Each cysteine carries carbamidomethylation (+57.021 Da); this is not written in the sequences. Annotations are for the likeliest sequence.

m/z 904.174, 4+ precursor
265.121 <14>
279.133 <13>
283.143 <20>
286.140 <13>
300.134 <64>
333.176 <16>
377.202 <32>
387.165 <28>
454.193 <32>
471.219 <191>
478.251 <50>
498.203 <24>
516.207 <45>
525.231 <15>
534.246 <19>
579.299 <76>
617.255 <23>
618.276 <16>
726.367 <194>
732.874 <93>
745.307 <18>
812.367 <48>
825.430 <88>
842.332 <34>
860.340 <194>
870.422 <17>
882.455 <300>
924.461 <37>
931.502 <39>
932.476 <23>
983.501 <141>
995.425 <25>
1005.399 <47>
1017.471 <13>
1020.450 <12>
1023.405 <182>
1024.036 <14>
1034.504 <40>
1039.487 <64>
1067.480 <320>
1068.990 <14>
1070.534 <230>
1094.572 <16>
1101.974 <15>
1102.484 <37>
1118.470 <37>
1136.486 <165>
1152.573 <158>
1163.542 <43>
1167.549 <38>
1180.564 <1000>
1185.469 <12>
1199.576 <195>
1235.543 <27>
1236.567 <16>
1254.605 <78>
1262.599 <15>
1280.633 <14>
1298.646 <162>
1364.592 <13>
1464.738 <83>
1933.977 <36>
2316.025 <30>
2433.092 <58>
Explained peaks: 1180.564 (b10), 1067.480 (b9), 882.455 (y8), 1070.534 (y10), 1199.576 (y11), 726.367 (y6), 1298.646 (y12), 1152.573 (a10), 983.501 (y9), 825.430 (y7), 579.299 (y5), 1039.487 (a9), 300.134 (internal PW(ox)), 478.251 (y4), 812.367 (b6), 516.207 (internal PW(ox)SE), 1163.542 (b10-NH3), 1102.484 (b19++ isotope), 377.202 (y3), 2316.025 (b20), 387.165 (internal PW(ox)S), 617.255 (internal PW(ox)SET), 283.143 (a2), 534.246 (b9++), 525.231 (b9-H2O++), 1101.974 (b19++), 1280.633 (y12-H2O), 1020.450 (b18++)
Top hit: FYTERDPSAIPW(ox)SETGADYIVESTGVFTTTEK - outside chance, 35%
Neutral mass: 3612.667 Da

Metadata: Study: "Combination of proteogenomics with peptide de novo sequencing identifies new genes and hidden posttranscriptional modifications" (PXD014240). The specimen is from Sordaria macrospora. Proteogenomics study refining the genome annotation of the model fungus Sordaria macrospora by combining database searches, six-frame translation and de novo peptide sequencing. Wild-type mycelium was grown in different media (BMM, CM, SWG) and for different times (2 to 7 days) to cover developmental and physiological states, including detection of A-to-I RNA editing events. Recorded for this sample: strain: R19027 (wild type); genotype: wild type; genome: PRJNA391581; material: mycelium; time: 7 days; medium: BMM liquid medium; method: trypsin digestion, pH 8. Proteins were cut into peptides with trypsin.